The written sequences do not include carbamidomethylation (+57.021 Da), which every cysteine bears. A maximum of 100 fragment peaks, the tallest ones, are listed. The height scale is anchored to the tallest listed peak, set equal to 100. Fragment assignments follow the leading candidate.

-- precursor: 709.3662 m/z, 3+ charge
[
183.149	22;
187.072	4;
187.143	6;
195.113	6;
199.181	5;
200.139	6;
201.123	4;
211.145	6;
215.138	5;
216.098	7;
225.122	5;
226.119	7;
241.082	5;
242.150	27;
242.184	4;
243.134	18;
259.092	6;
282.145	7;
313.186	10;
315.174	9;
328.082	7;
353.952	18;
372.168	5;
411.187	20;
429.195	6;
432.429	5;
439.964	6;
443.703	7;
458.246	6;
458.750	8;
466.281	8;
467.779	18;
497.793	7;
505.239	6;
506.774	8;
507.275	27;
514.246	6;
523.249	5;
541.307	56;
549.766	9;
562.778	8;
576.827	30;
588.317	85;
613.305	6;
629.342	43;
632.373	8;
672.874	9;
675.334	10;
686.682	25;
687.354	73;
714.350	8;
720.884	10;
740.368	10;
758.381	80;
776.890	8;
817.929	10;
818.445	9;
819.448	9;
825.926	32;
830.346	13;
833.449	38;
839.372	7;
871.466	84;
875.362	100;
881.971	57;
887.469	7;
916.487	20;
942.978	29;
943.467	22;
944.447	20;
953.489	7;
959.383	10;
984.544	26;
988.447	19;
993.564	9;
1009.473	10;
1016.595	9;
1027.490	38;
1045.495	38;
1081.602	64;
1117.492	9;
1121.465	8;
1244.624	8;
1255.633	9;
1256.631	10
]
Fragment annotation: y3 +YRK = 466.281, y4 +Y = 629.342, y4++ = 315.174, y5 +E = 758.381, y6 +I = 871.466, y7 +L = 984.544, y8 +P = 1081.602, y8++ = 541.307, y13++ = 825.926, y15++ +AY = 942.978, b2 +LQ = 242.150, b3 +A = 313.186, b5 +YH = 613.305, b6 +T = 714.350, b8 +Q(+0.98)T = 944.447, b9 +T = 1045.495, b9++ = 523.249, b11 +PL = 1255.633, y5-H2O = 740.368, b2-NH3 = 225.122, b4-H2O = 458.246, b9-H2O = 1027.490, b9-H2O++ = 514.246, b10-H2O++ = 562.778, PL-CO internal = 183.149, PL internal = 211.145, IE-CO internal = 215.138, IE internal = 243.134, AYH internal = 372.168, Q(+0.98)TTP internal = 429.195, b11 isotope = 1256.631
Top candidate: LQAYHTQ(+0.98)TTPLIEYYRK
Posterior probability: 0.90
Mods: deamidation on Q7 | Molecular formula: C98H148N24O29 | Matched intensity: 45% | Precursor neutral mass: 2125.077 Da

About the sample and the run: The sample was sourced from Homo sapiens. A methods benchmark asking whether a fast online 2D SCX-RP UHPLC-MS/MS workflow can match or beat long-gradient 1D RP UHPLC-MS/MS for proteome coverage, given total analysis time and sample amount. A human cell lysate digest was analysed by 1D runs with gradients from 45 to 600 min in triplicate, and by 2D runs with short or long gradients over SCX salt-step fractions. Conditions of this sample: run type: fraction series; material: cell lysate tryptic digest; method: 2D SCX-RP UHPLC-MS/MS, long gradients; fraction: SCX 500 mM salt step. For digestion, trypsin was used. The peptide ions were fragmented by HCD.